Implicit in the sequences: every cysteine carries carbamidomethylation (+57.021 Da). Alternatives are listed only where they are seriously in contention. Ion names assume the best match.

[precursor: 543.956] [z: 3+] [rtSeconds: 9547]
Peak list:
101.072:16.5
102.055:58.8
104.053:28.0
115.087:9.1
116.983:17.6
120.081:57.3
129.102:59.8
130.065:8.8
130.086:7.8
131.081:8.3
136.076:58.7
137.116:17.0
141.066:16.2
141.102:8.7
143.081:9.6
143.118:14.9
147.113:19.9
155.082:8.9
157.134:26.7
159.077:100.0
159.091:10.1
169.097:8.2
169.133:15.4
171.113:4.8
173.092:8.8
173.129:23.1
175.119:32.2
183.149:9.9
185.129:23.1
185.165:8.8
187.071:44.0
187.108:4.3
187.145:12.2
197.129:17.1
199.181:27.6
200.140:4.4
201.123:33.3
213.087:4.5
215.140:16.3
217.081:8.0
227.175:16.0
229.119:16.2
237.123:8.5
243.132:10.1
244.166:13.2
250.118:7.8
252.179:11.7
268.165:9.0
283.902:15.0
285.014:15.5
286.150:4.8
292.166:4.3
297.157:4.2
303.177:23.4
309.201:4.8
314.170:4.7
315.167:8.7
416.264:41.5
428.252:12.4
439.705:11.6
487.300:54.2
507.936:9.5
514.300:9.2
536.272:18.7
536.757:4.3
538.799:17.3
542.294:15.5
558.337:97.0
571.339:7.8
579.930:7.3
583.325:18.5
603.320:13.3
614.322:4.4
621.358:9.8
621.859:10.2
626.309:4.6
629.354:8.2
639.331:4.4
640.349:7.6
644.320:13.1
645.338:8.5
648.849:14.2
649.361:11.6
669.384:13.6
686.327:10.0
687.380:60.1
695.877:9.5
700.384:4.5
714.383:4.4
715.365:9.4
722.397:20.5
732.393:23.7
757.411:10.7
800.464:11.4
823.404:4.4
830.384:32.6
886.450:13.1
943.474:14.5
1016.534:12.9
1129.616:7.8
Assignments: y1 +R (175.119), y2 +Q (303.177), y3 +L (416.264), y4 +A (487.300), y5 +A (558.337), y6 +E (687.380), y7 +L (800.464), y9 +SE (1016.534), y10 +L (1129.616), y11^2 +K (629.354), y13^2 +N(+0.98)A (722.397), b2 +DA (187.071), b6 (614.322), b8 +SE (830.384), b9 +L (943.474), b10^2 +E (536.757), y2-NH3 (286.150), a2 (159.077), int LEA (314.170), int N(+0.98)AK (315.167), int N(+0.98)AKL (428.252), imm. Q (101.072), imm. E (102.055)
Matches:
1. DAN(+0.98)AKLSELEAALQR	secure, 99%
Chemical formula: C68H116N20O26; Theoretical neutral mass: 1628.8370 Da; Source protein: Keratin, type II cytoskeletal 8 (KRT8, P05787); Residues: 348-362; Protein's organism: Homo sapiens; Measured neutral mass: 1628.846 Da

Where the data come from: Organism(s): Homo sapiens. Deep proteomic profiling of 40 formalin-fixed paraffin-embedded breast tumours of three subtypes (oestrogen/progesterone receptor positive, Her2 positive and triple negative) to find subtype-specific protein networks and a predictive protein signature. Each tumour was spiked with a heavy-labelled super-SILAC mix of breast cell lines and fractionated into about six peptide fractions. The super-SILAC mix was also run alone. Conditions of this sample: material: breast tumour tissue (FFPE) spiked with super-SILAC mix. Proteolysis: trypsin. The spectra were recorded with HCD fragmentation.